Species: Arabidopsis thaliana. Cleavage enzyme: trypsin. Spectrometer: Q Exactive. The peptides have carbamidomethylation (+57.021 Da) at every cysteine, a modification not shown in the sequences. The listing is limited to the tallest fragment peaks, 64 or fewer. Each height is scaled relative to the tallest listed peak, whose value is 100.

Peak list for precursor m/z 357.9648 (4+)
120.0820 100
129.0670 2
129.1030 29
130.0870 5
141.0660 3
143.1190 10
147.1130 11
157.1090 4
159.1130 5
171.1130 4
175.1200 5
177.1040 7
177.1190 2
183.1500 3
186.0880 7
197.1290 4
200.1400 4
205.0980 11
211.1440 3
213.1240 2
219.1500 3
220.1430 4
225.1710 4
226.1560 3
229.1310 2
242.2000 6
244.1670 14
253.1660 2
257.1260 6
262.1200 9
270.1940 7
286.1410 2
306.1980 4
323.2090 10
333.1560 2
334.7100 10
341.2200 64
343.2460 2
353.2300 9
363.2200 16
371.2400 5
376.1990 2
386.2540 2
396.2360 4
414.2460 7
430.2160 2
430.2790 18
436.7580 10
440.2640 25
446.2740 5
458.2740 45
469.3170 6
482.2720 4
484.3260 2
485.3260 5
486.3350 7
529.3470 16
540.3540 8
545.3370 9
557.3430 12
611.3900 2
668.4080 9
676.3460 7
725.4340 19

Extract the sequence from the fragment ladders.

With m/z 357.9648 and charge 4+, the precursor has a neutral mass of 1427.830 Da.

y fragments, read from the C-terminus, starting with one water and one proton (19.018):
y1 147.1130: +128.0952 = K
y2 244.1670: +97.0540 = P
y3 341.2200: +97.0530 = P
y4 469.3170: +128.0970 = K
y5 540.3540: +71.0370 = A
y6 611.3900: +71.0360 = A
y7 668.4080: +57.0180 = G
y8 725.4340: +57.0260 = G
MH+ - last y ion: 703.40 = a stretch of undetermined residues

In the b series, reading runs from the N-terminus and begins at a proton (1.007):
b2 270.1940: +269.1867 = a gap (could be L/I + R, in either order)
b3 371.2400: +101.0460 = T
b4 458.2740: +87.0340 = S
b5 557.3430: +99.0690 = V

Between the cleavages of b 557.3430 and y 725.4340, by the precursor mass: 147.07 = F

Partial sequence: [269.1867 Da]TSVFGGAAKPPK.

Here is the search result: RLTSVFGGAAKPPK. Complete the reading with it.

RL accounts for the 269.1867 gap (calc. 269.185).
Calculated mass 1427.825 Da; observed 1427.830 Da.

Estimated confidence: firm, 99%
What each peak is:
| m/z | ion |
|---|---|
| 120.0820 | immonium F |
| 129.0670 | int GA |
| 129.1030 | y1-H2O |
| 130.0870 | y1-NH3 |
| 147.1130 | y1 |
| 157.1090 | y4³⁺ |
| 171.1130 | y3²⁺ |
| 177.1040 | int FG-CO |
| 177.1190 | b3-H2O²⁺ |
| 186.0880 | int GGA |
| 200.1400 | int AK |
| 205.0980 | int FG |
| 226.1560 | y2-H2O |
| 242.2000 | a2 |
| 244.1670 | y2 |
| 253.1660 | b2-NH3 |
| 257.1260 | int GGAA |
| 262.1200 | int FGG |
| 270.1940 | b2 |
| 306.1980 | y6²⁺ |
| 323.2090 | y3-H2O |
| 333.1560 | int FGGA |
| 334.7100 | y7²⁺ |
| 341.2200 | y3 |
| 343.2460 | a3 |
| 353.2300 | b3-H2O |
| 363.2200 | y8²⁺ |
| 371.2400 | b3 |
| 430.2790 | a4 |
| 436.7580 | y9²⁺ |
| 440.2640 | b4-H2O |
| 458.2740 | b4 |
| 469.3170 | y4 |
| 529.3470 | a5 |
| 540.3540 | y5 |
| 557.3430 | b5 |
| 611.3900 | y6 |
| 668.4080 | y7 |
| 725.4340 | y8 |